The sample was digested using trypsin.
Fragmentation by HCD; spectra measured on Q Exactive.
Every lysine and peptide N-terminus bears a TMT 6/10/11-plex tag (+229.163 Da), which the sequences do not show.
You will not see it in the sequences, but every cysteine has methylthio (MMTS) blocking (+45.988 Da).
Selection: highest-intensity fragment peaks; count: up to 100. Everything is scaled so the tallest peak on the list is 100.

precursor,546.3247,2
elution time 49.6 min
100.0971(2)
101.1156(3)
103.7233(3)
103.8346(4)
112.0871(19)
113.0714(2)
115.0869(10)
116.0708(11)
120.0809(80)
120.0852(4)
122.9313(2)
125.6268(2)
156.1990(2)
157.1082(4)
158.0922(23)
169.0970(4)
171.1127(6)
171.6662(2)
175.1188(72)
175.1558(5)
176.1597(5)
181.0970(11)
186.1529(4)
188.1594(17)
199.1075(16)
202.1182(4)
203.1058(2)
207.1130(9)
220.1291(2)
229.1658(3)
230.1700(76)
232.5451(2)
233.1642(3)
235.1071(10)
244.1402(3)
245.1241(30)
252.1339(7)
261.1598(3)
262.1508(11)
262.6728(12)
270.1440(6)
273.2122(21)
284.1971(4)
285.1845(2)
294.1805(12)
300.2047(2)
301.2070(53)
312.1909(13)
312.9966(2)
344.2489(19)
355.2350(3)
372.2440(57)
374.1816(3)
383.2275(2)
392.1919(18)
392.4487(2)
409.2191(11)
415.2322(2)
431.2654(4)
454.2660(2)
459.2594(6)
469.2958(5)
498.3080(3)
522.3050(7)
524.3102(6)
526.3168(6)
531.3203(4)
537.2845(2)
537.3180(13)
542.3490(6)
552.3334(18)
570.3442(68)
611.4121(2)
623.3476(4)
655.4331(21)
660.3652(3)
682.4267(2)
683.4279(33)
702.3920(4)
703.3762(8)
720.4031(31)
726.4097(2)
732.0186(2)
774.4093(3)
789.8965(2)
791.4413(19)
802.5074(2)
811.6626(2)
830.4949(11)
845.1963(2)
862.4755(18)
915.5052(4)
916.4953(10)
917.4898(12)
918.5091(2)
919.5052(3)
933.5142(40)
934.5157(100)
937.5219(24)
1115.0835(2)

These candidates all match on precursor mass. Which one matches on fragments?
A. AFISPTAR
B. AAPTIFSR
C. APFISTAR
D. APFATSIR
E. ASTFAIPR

B; AAPTIFSR. Matched ions (b and y): 3 for A, 13 for B, 3 for C, 3 for D and 3 for E.

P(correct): 99%
Assignments:
imm F 120.0809
whole tag 230.1700
y1 175.1188
b4 570.3442
b2 372.2440
b1 301.2070
b5 683.4279
y6 720.4031
y2-NH3 245.1241
y1-NH3 158.0922
a1 273.2122
a5 655.4331
imm R-NH3 112.0871
y7 791.4413
a2 344.2489
b4-H2O 552.3334
y3-NH3 392.1919
internal PT 199.1075
precursor-H2O++ 537.3180
internal PTI 312.1909
internal PTI-H2O 294.1805
b6 830.4949
y2 262.1508
internal PT-H2O 181.0970
y3 409.2191
internal FS 235.1071
internal FS-CO 207.1130
y6-NH3 703.3762
y4 522.3050
internal APT-H2O 252.1339
internal PT-CO 171.1127
a4 542.3490
internal PTIF 459.2594
internal APT 270.1440
b3 469.2958
y6-H2O 702.3920
y1-H2O 157.1082
y5 623.3476
internal AP 169.0970
y2-H2O 244.1402
internal IF 261.1598
y7-NH3 774.4093
internal IF-CO 233.1642
internal APTI 383.2275